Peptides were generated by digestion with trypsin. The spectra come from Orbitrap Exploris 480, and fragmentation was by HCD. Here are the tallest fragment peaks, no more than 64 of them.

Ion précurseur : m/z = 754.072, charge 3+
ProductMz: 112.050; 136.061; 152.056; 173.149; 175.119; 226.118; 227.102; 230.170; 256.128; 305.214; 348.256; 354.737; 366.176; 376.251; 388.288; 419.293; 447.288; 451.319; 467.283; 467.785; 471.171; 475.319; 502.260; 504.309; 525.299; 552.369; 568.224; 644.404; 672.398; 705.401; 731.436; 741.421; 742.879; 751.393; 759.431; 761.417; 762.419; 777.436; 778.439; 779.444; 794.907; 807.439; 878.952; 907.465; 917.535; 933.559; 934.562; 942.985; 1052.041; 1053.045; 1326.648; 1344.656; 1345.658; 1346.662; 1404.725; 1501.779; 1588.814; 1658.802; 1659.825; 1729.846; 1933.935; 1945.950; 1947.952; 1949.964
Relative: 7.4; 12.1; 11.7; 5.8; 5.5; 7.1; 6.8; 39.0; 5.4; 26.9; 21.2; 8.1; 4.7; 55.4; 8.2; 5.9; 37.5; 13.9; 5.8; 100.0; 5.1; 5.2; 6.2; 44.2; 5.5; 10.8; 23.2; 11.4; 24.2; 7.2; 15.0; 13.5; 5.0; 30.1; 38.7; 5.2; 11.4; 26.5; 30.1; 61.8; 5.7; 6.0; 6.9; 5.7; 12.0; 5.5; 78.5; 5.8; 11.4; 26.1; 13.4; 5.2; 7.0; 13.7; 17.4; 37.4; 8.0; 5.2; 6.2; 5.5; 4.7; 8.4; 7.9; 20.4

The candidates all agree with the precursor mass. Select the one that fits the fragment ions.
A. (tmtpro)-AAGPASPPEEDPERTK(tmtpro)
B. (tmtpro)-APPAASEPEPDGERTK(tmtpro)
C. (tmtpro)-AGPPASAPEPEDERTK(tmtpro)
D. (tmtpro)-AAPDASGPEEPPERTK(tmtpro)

A.

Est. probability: 99%
Ions assigned: 226.118 is internal AGP, 227.102 is internal PE, 256.128 is internal PAS, 305.214 is cleaved tag, 348.256 is a1, 354.737 is y3^2+, 376.251 is b1, 419.293 is a2, 447.288 is b2, 451.319 is y1, 467.785 is y5^2+, 471.171 is internal PEED, 504.309 is b3, 525.299 is y6^2+, 552.369 is y2, 568.224 is internal PPEED, 644.404 is a5, 672.398 is b5, 731.436 is a6, 741.421 is b6-H2O, 742.879 is y10-NH3^2+, 751.393 is y10^2+, 759.431 is b6, 794.907 is y11^2+, 878.952 is y13^2+, 907.465 is y14^2+, 917.535 is y5-NH3, 934.562 is y5, 942.985 is y15^2+, 1326.648 is b11, 1404.725 is y9, 1501.779 is y10, 1588.814 is y11